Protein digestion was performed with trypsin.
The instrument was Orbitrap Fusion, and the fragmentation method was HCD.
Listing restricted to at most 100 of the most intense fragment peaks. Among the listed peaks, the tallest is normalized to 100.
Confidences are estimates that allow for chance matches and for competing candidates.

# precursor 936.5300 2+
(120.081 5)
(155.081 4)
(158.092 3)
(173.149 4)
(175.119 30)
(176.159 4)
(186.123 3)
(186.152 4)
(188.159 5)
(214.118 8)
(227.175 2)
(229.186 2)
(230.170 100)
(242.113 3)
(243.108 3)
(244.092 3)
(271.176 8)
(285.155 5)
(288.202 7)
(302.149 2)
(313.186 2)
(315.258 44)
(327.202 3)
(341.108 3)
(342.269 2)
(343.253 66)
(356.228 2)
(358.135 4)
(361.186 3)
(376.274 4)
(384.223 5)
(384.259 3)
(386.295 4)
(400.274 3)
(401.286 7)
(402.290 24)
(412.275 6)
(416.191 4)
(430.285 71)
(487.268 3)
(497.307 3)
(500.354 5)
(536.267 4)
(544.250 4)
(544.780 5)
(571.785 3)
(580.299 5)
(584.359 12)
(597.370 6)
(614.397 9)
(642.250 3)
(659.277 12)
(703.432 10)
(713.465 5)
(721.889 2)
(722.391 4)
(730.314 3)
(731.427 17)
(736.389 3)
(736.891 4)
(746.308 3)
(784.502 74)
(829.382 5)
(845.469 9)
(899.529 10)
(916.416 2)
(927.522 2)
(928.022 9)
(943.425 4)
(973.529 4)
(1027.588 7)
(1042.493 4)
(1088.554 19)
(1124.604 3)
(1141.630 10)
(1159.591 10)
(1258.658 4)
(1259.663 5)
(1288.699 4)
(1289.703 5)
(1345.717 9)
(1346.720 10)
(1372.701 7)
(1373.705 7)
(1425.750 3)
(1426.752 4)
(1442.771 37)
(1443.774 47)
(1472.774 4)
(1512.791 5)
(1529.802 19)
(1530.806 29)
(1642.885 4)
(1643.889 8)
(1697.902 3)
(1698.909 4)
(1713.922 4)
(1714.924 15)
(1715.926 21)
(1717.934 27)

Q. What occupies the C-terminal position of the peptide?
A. Arginine (R).

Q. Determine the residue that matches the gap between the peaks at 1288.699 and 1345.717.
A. The interval measures 57.018 and matches glycine (G), residue mass 57.021.

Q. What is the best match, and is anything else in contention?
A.
1. (tmt)-LSPGFNQDAVNVILR, probability 0.99

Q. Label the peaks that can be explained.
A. y1 at 175.12, y2 at 288.20, y3 at 401.29, y4 at 500.35, y5 at 614.40, y6 at 713.47, y7 at 784.50, y8 at 899.53, y9 at 1027.59, y10 at 1141.63, y11 at 1288.70, y12 at 1345.72, y13 at 1442.77, y13++ at 721.89, y14 at 1529.80, b1 at 343.25, b2 at 430.29, b4 at 584.36, b5 at 731.43, b6 at 845.47, b7 at 973.53, b8 at 1088.55, b9 at 1159.59, b10 at 1258.66, b11 at 1372.70, y1-NH3 at 158.09, y2-NH3 at 271.18, y3-NH3 at 384.26, y5-NH3 at 597.37, y10-NH3 at 1124.60, y13-NH3 at 1425.75, b2-H2O at 412.28, a1 at 315.26, a2 at 402.29, a5 at 703.43, parent-H2O++ at 927.52, parent-NH3++ at 928.02, PG internal at 155.08, VN-CO internal at 186.12, VN internal at 214.12, IL internal at 227.18, SPG internal at 242.11, NQ internal at 243.11, QD internal at 244.09, AVN internal at 285.16, PGF internal at 302.15, VNV internal at 313.19, NVI internal at 327.20, NQD internal at 358.14, AVNV internal at 384.22, PGFN internal at 416.19, PGFNQ internal at 544.25, PGFNQD internal at 659.28, immonium F at 120.08, whole tag at 230.17, b10 isotope at 1259.66, y11 isotope at 1289.70, y12 isotope at 1346.72, b11 isotope at 1373.71, y13-NH3 isotope at 1426.75, y13 isotope at 1443.77, y14 isotope at 1530.81